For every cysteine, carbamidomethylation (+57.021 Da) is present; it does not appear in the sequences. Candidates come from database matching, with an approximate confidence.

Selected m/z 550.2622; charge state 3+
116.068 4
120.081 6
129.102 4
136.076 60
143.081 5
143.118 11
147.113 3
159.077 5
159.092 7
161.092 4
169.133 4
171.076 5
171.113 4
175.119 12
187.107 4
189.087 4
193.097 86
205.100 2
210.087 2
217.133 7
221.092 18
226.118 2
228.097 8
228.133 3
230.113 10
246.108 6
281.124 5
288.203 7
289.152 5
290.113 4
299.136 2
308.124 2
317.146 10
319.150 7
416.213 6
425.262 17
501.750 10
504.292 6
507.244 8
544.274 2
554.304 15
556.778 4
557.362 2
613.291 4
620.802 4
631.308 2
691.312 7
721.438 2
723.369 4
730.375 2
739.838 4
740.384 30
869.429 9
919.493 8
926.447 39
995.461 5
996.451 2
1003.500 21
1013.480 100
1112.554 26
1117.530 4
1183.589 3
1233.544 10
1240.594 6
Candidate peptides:
#1 GYSTGAVSGEWEHIR [confident, 99%]
Mods: none
Molecular formula: C72H105N21O24
Theoretical neutral mass: 1647.7641 Da
Precursor error: +0.4 ppm
Cleavages seen: 13 of 14
Protein's organism: Sordaria macrospora
Order not fixed by the main ion series: G1-Y2
Identified fragments: 136.076 = Y immonium | 143.118 = int(AV-CO) | 159.077 = int(TG) | 159.092 = W immonium | 161.092 = int(ST-CO) | 171.076 = int(ST-H2O) | 171.113 = int(AV) | 175.119 = y1 | 187.107 = int(VS) | 189.087 = int(ST) | 193.097 = a2 | 221.092 = b2 | 228.097 = int(STG-H2O) | 228.133 = int(GAV) | 230.113 = int(TGA) | 246.108 = int(STG) | 288.203 = y2 | 290.113 = b3-H2O | 308.124 = b3 | 317.146 = int(STGA) | 425.262 = y3 | 507.244 = y8++ | 554.304 = y4 | 556.778 = y9++ | 620.802 = y11++ | 740.384 = y5 | 869.429 = y6 | 926.447 = y7 | 995.461 = y8-H2O | 996.451 = y8-NH3 | 1013.480 = y8 | 1112.554 = y9 | 1183.589 = y10

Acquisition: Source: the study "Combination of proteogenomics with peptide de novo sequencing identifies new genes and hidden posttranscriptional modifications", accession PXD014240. The origin of the sample is Sordaria macrospora. Sample details: strain: R19027 (wild type); genotype: wild type; genome: PRJNA391581; material: mycelium; time: 7 days; medium: BMM liquid medium; method: trypsin digestion, pH 8. Digestion protease: trypsin.